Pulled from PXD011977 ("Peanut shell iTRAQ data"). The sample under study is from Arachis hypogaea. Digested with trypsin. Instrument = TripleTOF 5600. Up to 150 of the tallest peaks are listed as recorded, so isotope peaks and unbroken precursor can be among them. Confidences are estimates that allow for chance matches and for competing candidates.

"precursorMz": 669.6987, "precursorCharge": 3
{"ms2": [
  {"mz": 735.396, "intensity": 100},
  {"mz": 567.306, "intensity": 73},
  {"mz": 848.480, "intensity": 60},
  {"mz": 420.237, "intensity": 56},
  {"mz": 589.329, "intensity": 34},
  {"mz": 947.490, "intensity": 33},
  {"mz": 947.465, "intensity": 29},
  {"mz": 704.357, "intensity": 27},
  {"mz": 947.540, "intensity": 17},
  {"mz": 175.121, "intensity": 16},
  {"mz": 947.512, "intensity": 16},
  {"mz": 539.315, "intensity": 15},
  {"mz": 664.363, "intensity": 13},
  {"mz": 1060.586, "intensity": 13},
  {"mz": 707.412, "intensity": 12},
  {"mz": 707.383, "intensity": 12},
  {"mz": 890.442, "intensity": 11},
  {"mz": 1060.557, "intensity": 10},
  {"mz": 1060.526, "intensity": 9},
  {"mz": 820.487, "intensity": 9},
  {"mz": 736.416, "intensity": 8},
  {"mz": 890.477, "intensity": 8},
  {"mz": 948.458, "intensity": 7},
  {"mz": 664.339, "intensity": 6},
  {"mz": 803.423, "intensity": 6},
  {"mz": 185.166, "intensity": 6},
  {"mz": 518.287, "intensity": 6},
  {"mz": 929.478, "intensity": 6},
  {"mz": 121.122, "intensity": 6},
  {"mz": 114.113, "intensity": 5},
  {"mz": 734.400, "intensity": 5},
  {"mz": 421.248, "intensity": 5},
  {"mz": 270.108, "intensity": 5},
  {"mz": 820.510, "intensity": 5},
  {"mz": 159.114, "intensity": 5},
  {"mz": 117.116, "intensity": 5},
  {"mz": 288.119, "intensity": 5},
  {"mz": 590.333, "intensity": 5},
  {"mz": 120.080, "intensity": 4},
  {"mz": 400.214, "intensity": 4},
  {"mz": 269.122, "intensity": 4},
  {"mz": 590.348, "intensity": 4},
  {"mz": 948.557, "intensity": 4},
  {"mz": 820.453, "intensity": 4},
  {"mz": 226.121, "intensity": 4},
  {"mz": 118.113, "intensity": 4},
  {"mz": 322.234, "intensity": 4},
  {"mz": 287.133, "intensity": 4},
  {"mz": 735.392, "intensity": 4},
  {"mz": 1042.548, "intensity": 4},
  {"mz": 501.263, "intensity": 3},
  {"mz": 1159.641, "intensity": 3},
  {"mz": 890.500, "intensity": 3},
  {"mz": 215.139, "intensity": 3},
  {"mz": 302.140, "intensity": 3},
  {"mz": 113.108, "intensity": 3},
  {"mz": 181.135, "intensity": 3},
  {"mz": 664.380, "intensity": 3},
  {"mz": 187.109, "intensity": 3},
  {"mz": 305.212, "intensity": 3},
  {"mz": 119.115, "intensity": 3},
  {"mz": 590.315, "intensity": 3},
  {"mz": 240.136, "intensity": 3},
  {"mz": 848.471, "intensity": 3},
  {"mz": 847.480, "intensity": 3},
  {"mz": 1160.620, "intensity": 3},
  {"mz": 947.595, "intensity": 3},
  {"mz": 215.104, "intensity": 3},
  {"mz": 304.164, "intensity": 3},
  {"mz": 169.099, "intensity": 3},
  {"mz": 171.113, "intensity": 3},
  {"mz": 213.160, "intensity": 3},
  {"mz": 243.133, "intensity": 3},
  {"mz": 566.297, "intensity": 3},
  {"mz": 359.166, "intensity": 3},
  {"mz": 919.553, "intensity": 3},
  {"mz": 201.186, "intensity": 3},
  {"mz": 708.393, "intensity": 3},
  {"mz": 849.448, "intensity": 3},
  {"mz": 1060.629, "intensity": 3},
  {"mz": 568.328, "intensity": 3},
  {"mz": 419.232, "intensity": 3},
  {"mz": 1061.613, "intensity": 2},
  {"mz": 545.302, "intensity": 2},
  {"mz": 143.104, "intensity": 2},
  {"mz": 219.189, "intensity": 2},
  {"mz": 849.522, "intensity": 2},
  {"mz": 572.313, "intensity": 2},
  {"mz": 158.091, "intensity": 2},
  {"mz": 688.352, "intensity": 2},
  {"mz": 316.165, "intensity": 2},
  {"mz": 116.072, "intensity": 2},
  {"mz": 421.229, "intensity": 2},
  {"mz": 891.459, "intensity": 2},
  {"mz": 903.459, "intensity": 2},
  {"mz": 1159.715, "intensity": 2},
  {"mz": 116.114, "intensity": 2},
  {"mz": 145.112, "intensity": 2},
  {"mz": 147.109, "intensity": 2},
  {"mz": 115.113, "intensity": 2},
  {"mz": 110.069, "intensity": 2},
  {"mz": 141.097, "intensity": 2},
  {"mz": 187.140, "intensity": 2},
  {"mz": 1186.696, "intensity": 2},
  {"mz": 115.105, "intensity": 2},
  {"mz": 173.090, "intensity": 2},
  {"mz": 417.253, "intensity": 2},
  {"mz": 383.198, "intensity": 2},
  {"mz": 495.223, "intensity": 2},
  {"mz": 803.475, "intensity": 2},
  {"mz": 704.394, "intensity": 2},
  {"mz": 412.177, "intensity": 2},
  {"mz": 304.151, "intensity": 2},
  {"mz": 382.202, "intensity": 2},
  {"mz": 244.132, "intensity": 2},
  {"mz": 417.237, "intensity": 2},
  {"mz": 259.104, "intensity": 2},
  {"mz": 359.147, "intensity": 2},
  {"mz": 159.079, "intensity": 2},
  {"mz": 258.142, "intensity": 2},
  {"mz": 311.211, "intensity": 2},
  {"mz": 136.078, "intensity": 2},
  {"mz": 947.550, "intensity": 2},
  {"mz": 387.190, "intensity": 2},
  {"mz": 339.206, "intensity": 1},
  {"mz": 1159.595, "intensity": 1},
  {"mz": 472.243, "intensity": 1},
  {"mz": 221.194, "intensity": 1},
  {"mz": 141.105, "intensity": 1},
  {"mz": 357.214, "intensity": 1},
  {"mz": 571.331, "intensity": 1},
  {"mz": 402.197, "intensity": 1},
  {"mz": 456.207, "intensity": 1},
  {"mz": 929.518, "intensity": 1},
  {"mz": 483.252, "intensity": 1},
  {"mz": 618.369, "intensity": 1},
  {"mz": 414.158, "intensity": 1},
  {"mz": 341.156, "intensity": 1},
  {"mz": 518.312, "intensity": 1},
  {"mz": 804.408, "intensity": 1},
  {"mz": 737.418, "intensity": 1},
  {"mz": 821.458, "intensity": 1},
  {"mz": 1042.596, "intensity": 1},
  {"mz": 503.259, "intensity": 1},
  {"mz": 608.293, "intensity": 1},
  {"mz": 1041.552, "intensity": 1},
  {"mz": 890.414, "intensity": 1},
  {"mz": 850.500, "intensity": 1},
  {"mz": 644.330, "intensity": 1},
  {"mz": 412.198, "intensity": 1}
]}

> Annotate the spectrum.
m/z 113.108: reporter
m/z 114.113: reporter
m/z 115.105: reporter
m/z 115.113: reporter
m/z 116.114: reporter
m/z 117.116: reporter
m/z 118.113: reporter
m/z 119.115: reporter
m/z 121.122: reporter
m/z 158.091: y1-NH3
m/z 159.114: internal SV-CO
m/z 171.113: internal IG
m/z 173.090: internal AT
m/z 175.121: y1
m/z 185.166: internal IV-CO
m/z 187.109: internal SV
m/z 213.160: internal IV
m/z 215.104: internal VD
m/z 215.139: internal TL
m/z 243.133: internal LE
m/z 258.142: internal IGS
m/z 270.108: internal DAT-H2O
m/z 287.133: y2-NH3
m/z 288.119: internal DAT
m/z 304.164: y2
m/z 305.212: intact tag
m/z 316.165: internal FPA
m/z 357.214: internal VIGS
m/z 387.190: internal VDAT
m/z 400.214: y3-NH3
m/z 417.253: y3
m/z 420.237: b1
m/z 501.263: y4-NH3
m/z 518.287: y4
m/z 539.315: a2
m/z 567.306: b2
m/z 572.313: y5-NH3
m/z 589.329: y5
m/z 590.333: y5+i
m/z 664.363: b3
m/z 704.357: y6
m/z 735.396: b4
m/z 803.423: y7
m/z 820.487: a5
m/z 848.480: b5
m/z 890.442: y8
m/z 919.553: a6
m/z 929.478: y9-H2O
m/z 947.490: y9
m/z 947.540: b6
m/z 1042.548: y10-H2O
m/z 1060.557: y10
m/z 1060.629: b7
m/z 1159.641: y11
m/z 1186.696: b9-H2O

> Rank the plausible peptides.
[+304.2054]-DFPAIVIGSVDATLER (99%)

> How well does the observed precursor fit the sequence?
The m/z calculates to 669.7070, so the error is -12.4 ppm.

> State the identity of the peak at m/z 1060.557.
What appears at m/z 1060.557 is y10, namely the last 10 residues (IGSVDATLER), charge 1+.